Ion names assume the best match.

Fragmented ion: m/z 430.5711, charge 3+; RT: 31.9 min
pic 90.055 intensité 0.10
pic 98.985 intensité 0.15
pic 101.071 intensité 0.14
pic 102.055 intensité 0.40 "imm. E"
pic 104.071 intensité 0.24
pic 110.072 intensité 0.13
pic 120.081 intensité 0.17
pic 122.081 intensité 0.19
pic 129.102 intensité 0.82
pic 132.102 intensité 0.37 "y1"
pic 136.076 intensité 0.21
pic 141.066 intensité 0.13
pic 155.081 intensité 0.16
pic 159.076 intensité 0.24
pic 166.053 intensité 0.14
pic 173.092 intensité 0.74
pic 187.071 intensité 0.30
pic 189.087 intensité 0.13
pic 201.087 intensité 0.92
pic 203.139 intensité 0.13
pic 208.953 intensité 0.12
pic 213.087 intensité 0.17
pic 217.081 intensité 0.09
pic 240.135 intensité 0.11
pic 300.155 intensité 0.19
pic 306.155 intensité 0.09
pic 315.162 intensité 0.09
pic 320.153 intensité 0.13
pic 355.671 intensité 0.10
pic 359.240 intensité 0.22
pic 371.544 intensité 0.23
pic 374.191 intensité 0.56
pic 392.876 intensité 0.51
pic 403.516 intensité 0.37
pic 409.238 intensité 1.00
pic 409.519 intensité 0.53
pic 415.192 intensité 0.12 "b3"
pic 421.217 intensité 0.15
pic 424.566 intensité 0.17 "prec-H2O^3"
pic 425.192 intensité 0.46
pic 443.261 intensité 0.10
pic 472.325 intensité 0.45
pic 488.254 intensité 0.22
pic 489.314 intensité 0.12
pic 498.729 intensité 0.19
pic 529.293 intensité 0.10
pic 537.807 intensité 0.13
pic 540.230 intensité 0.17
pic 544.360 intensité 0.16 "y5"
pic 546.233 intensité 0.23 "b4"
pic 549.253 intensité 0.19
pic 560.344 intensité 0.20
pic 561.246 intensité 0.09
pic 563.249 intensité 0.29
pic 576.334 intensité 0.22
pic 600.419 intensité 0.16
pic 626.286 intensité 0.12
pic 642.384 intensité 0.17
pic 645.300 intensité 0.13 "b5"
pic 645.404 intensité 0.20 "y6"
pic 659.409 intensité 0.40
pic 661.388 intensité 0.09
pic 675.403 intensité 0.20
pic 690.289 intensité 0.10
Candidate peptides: {"REEMVTGAKRL": "90%"}
Monoisotopic mass: 1288.6922 Da | Intensity explained: 11% | Bonds covered: 5 of 10 | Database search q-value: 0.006 | Observed mass: 1288.691 Da

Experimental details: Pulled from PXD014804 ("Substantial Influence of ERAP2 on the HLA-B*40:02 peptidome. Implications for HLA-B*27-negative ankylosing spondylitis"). Taxonomy: Homo sapiens. Recorded for this sample: strain: HMy2.C1R transfected with HLA-B*40:02; material: B lymphoblastoid cells; extract: HLA class I-bound peptides (W6/32 immunoaffinity, acid elution). No protease step here; the peptides were measured undigested. Fragmentation: HCD; instrument: Q Exactive.